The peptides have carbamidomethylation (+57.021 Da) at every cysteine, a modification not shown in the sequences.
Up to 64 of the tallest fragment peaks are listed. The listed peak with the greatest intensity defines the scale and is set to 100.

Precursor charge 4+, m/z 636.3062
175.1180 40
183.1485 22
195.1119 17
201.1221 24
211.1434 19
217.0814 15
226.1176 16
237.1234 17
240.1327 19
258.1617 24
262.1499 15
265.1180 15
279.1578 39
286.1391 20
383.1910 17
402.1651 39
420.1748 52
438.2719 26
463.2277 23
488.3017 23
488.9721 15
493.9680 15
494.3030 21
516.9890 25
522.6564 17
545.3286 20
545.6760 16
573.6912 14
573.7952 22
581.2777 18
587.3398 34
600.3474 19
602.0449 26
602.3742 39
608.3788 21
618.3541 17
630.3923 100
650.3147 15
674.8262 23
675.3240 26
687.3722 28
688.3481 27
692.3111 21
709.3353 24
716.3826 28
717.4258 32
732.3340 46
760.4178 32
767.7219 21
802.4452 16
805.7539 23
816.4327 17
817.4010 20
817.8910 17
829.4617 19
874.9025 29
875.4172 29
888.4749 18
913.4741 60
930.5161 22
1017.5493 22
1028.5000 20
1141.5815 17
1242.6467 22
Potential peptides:
#1 LASEFFVDGLDSDESTLEHFKR (confidence 99%)
Modified residues: none
Formula: C113H168N28O39
Monoisotopic mass: 2541.2023 Da
Precursor mass error: -2.6 ppm
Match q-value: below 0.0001
Residues whose order the peaks leave open: L1-V7, G9-L10, S12-D13, H19-K21
Explained peaks:
- 175.12: y1
- 286.14: int(DGL)
- 383.19: b4-H2O
- 573.80: y9++
- 587.34: y4
- 674.83: y11++
- 675.32: y11++ isotope
- 716.38: y5
- 732.33: y12++
- 817.40: y14++
- 829.46: y6
- 874.90: y15++
- 913.47: y7-NH3
- 930.52: y7
- 1017.55: y8
Apparently also in the isolation window: KIQFTVPLLEPHLDPEAAEQIR [z=4] - y6 687.37, b6 717.43, y9 1028.50, y10 1141.58

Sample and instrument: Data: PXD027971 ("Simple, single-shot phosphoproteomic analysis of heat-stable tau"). The study covers Macaca mulatta and Rattus norvegicus. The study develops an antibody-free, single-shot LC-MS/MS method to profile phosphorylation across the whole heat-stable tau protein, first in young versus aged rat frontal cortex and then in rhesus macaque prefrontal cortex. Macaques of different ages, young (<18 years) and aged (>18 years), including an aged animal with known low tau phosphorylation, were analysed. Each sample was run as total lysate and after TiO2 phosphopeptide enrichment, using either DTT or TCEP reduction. The peptides come from proteins digested with trypsin. What were the spectra measured on? Q Exactive.